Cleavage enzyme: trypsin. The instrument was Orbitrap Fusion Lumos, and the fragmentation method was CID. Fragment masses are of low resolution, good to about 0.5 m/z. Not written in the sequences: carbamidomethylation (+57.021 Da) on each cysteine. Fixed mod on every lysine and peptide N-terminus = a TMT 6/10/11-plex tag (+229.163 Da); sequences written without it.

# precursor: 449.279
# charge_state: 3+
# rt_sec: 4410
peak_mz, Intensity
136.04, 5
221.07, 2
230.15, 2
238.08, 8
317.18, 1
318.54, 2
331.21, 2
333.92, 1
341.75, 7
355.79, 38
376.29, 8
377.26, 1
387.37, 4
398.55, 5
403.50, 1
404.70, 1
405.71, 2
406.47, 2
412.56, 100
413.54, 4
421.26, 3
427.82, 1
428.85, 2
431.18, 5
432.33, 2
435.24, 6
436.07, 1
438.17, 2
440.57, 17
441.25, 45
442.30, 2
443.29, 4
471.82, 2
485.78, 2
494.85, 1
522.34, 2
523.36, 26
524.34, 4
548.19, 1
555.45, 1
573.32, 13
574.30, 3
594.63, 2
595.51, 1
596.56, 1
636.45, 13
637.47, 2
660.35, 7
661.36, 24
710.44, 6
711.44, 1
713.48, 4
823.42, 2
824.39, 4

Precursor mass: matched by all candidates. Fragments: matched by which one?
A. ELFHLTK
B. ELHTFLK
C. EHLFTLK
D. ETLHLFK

D

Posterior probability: 0.98
Interpreted peaks: 376.29 y(1), 523.36 y(2), 636.45 y(3), 387.37 y(4)^2+, 573.32 b(3), 710.44 b(4), 355.79 b(4)^2+, 412.56 b(5)^2+, 331.21 a(1), 377.26 y(1) isotope, 524.34 y(2) isotope, 574.30 b(3) isotope, 637.47 y(3) isotope, 711.44 b(4) isotope